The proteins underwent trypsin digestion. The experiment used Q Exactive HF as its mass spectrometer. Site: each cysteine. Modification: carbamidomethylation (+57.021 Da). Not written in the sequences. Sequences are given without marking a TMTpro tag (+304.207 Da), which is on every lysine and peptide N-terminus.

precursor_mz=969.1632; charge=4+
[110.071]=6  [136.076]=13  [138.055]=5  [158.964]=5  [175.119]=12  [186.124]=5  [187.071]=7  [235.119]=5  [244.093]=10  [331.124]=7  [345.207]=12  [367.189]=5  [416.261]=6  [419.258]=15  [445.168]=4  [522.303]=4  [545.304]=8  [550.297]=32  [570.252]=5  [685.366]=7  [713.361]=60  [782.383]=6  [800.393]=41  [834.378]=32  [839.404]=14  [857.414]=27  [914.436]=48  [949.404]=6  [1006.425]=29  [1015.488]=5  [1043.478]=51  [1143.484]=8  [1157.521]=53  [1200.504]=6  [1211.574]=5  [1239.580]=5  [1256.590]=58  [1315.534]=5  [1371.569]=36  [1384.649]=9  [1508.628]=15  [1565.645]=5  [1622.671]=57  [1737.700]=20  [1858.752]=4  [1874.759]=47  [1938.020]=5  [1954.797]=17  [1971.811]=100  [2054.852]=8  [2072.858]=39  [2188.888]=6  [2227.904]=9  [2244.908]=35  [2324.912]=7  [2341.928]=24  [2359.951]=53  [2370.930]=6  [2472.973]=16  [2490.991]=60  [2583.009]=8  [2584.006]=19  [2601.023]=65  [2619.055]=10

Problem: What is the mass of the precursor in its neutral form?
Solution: 3872.624 Da, the result of (m/z minus 1.00728) times 4.

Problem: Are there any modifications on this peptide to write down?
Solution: Nope.

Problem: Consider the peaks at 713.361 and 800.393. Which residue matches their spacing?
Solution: The gap amounts to 87.032; the matching residue is serine (S) at residue mass 87.032.

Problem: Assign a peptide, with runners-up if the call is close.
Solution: NMYSGGENVQMNGDTPHDGGHGGGGHGDCEELQR
Confidence: secure

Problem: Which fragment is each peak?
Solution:
y19	1971.81
y25-NH3	2601.02
b3	713.36
b9	1256.59
y16	1622.67
b8	1157.52
b7	1043.48
b6	914.44
y18	1874.76
b4	800.39
y20	2072.86
y13	1371.57
y22	2244.91
b2	550.30
y6	834.38
y8	1006.43
b5	857.41
y23-NH3	2341.93
y17	1737.70
y19-NH3	1954.80
y24-NH3	2472.97
y14	1508.63
b1	419.26
b5-H2O	839.40
Imm-Y	136.08
y1	175.12
int(EN)	244.09
b10	1384.65
y20-H2O	2054.85
y9	1143.48
y4	545.30
a3	685.37
int(GE)	187.07
int(SGGE)	331.12
y3	416.26
Imm-H	110.07
y10	1200.50
b4-H2O	782.38
y7	949.40
a7	1015.49
y15	1565.65
int(PH)	235.12
a2	522.30

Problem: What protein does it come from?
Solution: Electrogenic sodium bicarbonate cotransporter 1 (Slc4a4, Q9JI66), residues 405 to 438; the same sequence is also encoded elsewhere (other genes: 1).

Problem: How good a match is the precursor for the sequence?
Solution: Taking 969.1634 as the calculated m/z, the error equals -0.2 ppm.